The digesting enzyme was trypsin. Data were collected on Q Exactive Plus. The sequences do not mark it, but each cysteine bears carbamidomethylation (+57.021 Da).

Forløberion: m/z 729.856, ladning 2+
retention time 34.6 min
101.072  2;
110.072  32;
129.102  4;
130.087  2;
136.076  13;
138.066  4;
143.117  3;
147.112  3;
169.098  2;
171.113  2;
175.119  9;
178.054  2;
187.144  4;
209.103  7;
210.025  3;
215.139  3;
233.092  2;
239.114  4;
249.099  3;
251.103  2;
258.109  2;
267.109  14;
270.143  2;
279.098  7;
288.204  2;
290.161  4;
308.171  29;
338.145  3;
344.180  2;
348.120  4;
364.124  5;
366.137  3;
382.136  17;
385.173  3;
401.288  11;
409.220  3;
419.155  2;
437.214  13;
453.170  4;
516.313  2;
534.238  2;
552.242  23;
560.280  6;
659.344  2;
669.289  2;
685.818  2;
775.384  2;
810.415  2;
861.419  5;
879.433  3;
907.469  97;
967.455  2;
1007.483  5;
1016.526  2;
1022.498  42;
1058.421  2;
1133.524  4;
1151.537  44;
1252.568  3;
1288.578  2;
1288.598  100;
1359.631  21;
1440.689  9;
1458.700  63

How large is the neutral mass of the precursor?
With 1.00728 as the proton mass, (m/z − 1.00728) × 2 = 1457.697 Da.

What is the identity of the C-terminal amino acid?
Arginine, symbol R.

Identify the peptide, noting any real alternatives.
- VAHEDPMYDIIR - 99%

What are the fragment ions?
1288.598 y10, 907.469 y7, 1458.700 prec, 1151.537 y9, 1022.498 y8, 110.072 H immonium, 308.171 b3, 552.242 b5, 1359.631 y11, 382.136 internal HED, 267.109 internal HE, 437.214 b4, 136.076 Y immonium, 401.288 y3, 175.119 y1, 209.103 internal AH, 279.098 internal YD, 364.124 internal HED-H2O, 453.170 internal AHED, 239.114 internal HE-CO, 1133.524 y9-H2O, 290.161 b3-H2O, 143.117 a2, 249.099 internal HE-H2O, 338.145 internal AHE, 409.220 a4, 251.103 internal YD-CO, 1058.421 b9, 516.313 y4, 171.113 b2, 810.415 y6, 288.204 y2